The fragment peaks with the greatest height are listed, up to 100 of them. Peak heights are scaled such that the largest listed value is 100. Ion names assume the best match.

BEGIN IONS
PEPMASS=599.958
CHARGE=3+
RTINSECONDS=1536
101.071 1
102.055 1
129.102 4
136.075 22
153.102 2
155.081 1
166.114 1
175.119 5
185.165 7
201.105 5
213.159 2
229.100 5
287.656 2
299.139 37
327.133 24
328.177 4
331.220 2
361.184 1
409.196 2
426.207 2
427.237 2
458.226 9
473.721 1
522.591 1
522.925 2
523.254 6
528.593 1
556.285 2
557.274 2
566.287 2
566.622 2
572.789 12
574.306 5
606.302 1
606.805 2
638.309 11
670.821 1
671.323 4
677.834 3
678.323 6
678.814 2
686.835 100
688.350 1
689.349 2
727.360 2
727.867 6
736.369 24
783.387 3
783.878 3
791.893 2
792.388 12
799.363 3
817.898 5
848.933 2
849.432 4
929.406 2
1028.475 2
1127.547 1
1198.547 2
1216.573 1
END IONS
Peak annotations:
* 101.071 = imm Q
* 102.055 = imm E
* 136.075 = imm Y
* 175.119 = y1
* 201.105 = internal-PM-CO
* 229.100 = internal-PM
* 287.656 = y5++
* 299.139 = a2
* 327.133 = b2
* 361.184 = y3
* 409.196 = y7++
* 427.237 = internal-VPMV
* 458.226 = y12+++
* 473.721 = y8++
* 523.254 = b4
* 557.274 = y5-NH3
* 572.789 = y10++
* 574.306 = y5
* 638.309 = y11++
* 671.323 = y6-H2O
* 677.834 = y12-H2O++
* 678.323 = y12-NH3++
* 686.835 = y12++
* 727.360 = y13-H2O++
* 736.369 = y13++
* 817.898 = y14++
* 929.406 = y8-NH3
* 1028.475 = y9-NH3
* 1127.547 = y10-NH3
Best candidate: YYVPMVVEQDGRGER
Estimated confidence: high
Not ruled out: none
PTMs: none | Calculated mass: 1796.8516 Da | Backbone bonds with an ion: 10 of 14 | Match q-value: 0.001 | Protein match: ATP-dependent Clp protease proteolytic subunit (clpP, B2UQZ2) | Species: Akkermansia muciniphila | Specificity: one end was not made by the enzyme | Order not shown by the fragments: Q9-D10, G11-R12, G13-E14

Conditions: The sample was obtained from Akkermansia muciniphila ATCC BAA-835. Recorded for this sample: strain: MucT (ATCC BAA-835); material: cells; medium: basal medium; treatment: vehicle control; time: 21 h. The proteins had been digested by trypsin. Mass spectrometer: Orbitrap Exploris 480. Fragmentation method: HCD.